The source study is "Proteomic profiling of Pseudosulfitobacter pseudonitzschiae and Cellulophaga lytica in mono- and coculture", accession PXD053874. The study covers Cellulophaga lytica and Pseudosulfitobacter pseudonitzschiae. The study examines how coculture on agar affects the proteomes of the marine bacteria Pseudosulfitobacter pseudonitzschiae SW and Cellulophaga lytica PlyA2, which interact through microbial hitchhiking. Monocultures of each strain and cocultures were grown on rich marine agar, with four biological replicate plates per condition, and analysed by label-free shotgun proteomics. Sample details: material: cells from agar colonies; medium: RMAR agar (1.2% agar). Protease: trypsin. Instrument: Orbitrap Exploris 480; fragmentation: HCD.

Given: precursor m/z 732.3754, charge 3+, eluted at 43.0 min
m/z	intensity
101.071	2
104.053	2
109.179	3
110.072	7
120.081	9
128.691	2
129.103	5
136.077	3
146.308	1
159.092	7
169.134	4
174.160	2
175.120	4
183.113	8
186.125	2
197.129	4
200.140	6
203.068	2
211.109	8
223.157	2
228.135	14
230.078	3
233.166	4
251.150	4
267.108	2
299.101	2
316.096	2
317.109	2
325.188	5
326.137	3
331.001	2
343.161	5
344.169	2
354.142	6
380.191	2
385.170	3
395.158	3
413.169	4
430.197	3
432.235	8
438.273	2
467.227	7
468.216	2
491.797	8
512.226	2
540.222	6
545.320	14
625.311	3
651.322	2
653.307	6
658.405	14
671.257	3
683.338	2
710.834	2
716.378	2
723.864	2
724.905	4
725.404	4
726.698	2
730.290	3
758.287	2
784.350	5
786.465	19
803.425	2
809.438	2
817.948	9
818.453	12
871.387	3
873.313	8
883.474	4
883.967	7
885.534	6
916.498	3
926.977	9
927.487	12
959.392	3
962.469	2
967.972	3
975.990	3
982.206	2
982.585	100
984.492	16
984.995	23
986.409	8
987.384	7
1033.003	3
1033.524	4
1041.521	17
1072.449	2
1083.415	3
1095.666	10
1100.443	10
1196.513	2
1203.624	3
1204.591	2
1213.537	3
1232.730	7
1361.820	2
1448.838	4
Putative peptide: LNDSMWSEHIPVQIIAWR
Assignment confidence: confident, 99%
Next best: nothing close
Explained intensity: 74%; Backbone bonds with an ion: 15 of 17; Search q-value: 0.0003; Source protein: PhnA protein (Celly_2646, F0R9W8); Species: Cellulophaga lytica; Neutral mass: 2194.104 Da; Termini: one end was not made by the enzyme; Order not fixed by the main ion series: S7-E8, A16-W17
Annotated peaks: {"175.12": "y1+", "432.24": "y3+", "545.32": "y4+", "658.41": "y5+", "786.47": "y6+", "885.53": "y7+", "982.59": "y8+", "491.80": "y8++", "1095.67": "y9+", "1232.73": "y10+", "724.91": "y12++", "817.95": "y13++", "883.47": "y14++", "926.98": "y15++", "984.49": "y16++", "1041.52": "y17++", "228.14": "b2+", "343.16": "b3+", "430.20": "b4+", "1100.44": "b9+", "1213.54": "b10+", "344.17": "y2-NH3+", "809.44": "y13-NH3++", "975.99": "y16-NH3++", "1033.00": "y17-NH3++", "211.11": "b2-NH3+", "326.14": "b3-NH3+", "413.17": "b4-NH3+", "730.29": "b6-NH3+", "1083.42": "b9-NH3+", "1196.51": "b10-NH3+", "200.14": "a2+", "1072.45": "a9+", "726.70": "precursor-NH3+++", "169.13": "int. PV-CO", "197.13": "int. PV", "203.07": "int. DS", "223.16": "int. HI-CO", "230.08": "int. ND", "251.15": "int. HI", "267.11": "int. EH", "299.10": "int. NDS-H2O", "317.11": "int. NDS", "325.19": "int. PVQ", "354.14": "int. SEH", "380.19": "int. EHI", "438.27": "int. IPVQ", "467.23": "int. SEHI", "540.22": "int. WSEH", "101.07": "Q immonium", "104.05": "M immonium", "110.07": "H immonium", "159.09": "W immonium", "725.40": "y12++ iso1", "818.45": "y13++ iso1", "985.00": "y16++ iso1"}